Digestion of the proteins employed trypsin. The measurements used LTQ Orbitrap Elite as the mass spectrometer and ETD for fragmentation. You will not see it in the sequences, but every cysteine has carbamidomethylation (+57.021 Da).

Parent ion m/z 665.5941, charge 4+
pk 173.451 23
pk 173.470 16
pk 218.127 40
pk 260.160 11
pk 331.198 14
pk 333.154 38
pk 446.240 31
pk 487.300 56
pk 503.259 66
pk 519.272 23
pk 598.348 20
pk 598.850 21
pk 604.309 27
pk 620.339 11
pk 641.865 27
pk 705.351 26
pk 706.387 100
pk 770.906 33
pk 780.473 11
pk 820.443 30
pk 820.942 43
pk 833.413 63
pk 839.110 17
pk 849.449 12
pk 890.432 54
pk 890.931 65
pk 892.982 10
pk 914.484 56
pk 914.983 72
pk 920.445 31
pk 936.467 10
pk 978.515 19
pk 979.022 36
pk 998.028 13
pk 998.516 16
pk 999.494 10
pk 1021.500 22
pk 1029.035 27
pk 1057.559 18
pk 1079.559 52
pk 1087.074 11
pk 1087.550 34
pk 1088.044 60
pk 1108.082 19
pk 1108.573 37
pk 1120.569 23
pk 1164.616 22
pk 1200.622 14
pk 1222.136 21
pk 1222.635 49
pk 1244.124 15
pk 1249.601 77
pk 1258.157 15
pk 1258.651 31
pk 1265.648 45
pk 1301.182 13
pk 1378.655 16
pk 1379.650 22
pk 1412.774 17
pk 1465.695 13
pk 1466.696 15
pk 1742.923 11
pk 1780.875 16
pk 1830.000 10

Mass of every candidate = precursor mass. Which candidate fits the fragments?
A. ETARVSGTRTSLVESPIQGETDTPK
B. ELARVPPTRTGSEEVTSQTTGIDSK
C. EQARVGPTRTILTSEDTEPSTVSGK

Answer B: ELARVPPTRTGSEEVTSQTTGIDSK. A count of matched c and z ions gives 1 for A, 32 for B and 1 for C.

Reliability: 99%
Peak identities:
936.47,y9
218.13,z2
333.15,z3
446.24,z4
503.26,z5
604.31,z6
705.35,z7
833.41,z8
920.45,z9
1021.50,z10
1120.57,z11
1249.60,z12
1378.66,z13
1465.70,z14
890.43,z17^2+
1087.55,z21^2+
260.16,c2
331.20,c3
487.30,c4
780.47,c7
598.35,c11^2+
641.87,c12^2+
706.39,c13^2+
770.91,c14^2+
820.44,c15^2+
914.48,c17^2+
978.52,c18^2+
1029.04,c19^2+
1079.56,c20^2+
1108.08,c21^2+
1164.62,c22^2+
1222.14,c23^2+
1265.65,c24^2+
1379.65,z13+H
1466.70,z14+H
598.85,c11^2+ isotope
820.94,c15^2+ isotope
890.93,z17^2+ isotope
914.98,c17^2+ isotope
979.02,c18^2+ isotope
1088.04,z21^2+ isotope
1222.64,c23^2+ isotope